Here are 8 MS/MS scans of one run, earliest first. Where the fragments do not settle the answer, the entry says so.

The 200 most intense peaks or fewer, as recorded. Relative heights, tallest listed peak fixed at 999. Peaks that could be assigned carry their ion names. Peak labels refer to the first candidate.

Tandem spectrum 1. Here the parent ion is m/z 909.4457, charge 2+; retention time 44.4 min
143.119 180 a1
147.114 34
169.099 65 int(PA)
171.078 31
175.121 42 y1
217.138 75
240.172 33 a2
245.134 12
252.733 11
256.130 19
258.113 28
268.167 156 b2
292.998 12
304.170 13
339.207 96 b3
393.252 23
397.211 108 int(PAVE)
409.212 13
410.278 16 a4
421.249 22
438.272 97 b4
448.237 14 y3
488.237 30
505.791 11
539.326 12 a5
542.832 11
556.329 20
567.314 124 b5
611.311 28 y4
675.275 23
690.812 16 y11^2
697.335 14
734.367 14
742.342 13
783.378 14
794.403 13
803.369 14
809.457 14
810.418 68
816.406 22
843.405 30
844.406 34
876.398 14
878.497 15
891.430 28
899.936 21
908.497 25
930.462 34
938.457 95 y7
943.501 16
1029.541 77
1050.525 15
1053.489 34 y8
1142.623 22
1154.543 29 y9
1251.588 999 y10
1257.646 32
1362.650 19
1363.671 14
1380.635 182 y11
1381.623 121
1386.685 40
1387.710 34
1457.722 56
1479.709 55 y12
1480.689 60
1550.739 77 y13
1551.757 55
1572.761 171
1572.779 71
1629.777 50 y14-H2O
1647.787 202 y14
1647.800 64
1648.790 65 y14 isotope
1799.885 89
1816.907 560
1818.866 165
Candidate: (cam)-LPAVEPTDQAQYLC(cam)R
Estimated probability: 85%

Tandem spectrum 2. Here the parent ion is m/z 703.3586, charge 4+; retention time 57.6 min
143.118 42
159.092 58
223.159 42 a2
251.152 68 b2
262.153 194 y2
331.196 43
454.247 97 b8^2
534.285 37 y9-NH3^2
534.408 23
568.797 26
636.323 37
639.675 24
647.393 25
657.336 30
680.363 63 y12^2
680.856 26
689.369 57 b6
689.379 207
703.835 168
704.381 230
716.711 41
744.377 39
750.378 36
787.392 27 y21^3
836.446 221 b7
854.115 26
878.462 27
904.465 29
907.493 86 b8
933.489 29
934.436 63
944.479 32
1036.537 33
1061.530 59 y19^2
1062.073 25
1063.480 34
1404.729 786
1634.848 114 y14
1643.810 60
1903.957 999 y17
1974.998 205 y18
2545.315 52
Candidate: HLISTHFAPGDFQGFALVNPQRN(deam)SR
Estimated probability: 85%

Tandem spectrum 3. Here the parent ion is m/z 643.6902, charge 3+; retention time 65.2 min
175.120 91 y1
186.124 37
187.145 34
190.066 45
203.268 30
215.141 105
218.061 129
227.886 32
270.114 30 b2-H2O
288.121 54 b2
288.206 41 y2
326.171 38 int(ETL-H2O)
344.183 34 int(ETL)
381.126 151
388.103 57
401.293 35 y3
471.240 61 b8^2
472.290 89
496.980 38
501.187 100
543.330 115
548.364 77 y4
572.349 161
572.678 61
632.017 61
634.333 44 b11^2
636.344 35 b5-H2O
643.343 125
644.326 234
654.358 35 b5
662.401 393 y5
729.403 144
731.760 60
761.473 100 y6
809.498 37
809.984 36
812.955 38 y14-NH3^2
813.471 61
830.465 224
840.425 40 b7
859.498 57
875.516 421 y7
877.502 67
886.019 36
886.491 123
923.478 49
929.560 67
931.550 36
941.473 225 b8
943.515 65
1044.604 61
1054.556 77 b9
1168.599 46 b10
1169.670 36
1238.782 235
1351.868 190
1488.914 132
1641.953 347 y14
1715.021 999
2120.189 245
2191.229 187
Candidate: (cam)-TELRPGETLNVNFLLR
Estimated probability: 50%
Runners-up: TELRPGE(cam)TLNVNFLLR, probability 10%; TE(cam)LRPGETLNVNFLLR, probability 5%

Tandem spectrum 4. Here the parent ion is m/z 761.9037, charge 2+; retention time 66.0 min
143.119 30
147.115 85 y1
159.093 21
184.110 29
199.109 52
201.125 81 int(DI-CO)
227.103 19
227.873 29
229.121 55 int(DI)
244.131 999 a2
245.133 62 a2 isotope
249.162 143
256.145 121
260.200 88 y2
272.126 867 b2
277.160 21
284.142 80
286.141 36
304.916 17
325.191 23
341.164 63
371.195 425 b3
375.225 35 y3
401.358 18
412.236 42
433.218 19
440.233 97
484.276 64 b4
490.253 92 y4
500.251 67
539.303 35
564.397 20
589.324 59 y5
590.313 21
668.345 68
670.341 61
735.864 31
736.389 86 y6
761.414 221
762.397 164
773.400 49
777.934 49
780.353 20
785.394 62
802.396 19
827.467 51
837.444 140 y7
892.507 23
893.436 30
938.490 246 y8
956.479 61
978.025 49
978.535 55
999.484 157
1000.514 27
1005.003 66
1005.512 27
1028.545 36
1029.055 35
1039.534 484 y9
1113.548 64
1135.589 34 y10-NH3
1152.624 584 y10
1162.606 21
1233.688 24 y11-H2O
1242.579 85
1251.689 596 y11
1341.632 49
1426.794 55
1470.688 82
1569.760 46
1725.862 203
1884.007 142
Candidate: (cam)-DVVLTTTFVDDIK
Estimated probability: 70%

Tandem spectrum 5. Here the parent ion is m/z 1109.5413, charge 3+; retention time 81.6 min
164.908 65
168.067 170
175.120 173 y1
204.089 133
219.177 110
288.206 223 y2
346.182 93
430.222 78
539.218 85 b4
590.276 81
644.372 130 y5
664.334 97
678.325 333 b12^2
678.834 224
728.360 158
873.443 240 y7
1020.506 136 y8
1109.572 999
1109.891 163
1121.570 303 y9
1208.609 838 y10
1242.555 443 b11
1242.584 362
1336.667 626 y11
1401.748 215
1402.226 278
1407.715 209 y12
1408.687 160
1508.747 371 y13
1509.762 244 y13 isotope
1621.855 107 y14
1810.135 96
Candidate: DLYM(ox)KN(deam)GQGFALVYSITAQSTFNDLQDLR isolated at M+1
Estimated probability: 85%

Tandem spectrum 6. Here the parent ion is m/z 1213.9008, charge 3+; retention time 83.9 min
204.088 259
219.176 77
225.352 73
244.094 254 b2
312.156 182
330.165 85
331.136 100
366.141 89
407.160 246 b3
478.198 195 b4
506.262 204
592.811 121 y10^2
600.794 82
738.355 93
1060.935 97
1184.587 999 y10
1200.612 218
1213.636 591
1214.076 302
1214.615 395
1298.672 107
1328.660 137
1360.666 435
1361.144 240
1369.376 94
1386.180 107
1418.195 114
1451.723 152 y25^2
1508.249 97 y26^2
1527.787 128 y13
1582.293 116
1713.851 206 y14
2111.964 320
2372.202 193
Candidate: NEYAM(ox)IGNNMITC(cam)IN(deam)GIWTELPMC(cam)VATHQLK
Estimated probability: 30%
Runners-up: NEYAM(ox)IGN(deam)NMITC(cam)INGIWTELPMC(cam)VATHQLK, probability 10%; NEYAM(ox)IGNN(deam)MITC(cam)INGIWTELPMC(cam)VATHQLK, probability 10%

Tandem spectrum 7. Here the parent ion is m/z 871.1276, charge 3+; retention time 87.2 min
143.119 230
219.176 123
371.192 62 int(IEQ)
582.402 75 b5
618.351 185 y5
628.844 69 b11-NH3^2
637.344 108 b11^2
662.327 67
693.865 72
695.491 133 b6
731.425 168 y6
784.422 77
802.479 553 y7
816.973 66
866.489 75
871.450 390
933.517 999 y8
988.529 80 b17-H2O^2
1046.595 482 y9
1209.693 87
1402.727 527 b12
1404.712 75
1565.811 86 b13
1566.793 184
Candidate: LVK(me)VQLSNDFDEYIMAIEQTIK
Estimated probability: 35%

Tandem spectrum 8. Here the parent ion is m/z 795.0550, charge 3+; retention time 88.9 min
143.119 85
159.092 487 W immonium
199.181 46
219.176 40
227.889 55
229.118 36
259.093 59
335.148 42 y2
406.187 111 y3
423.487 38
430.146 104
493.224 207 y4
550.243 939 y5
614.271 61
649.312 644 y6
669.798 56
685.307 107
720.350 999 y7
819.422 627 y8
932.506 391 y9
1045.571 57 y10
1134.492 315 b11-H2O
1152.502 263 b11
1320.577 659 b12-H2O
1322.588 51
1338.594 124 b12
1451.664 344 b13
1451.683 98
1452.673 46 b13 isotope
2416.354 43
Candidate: AN(deam)FDAQQFAGTWLLVAVGSAC(cam)R
Estimated probability: 50%
Runners-up: ANFDAQ(deam)QFAGTWLLVAVGSAC(cam)R, probability 15%; ANFDAQQ(deam)FAGTWLLVAVGSAC(cam)R, probability 15%

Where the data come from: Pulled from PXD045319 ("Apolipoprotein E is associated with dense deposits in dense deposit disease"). The sample was prepared from Homo sapiens. The sample: material: laser-microdissected glomeruli (FFPE kidney biopsy); clinical group: C3 glomerulonephritis. The protease used was trypsin.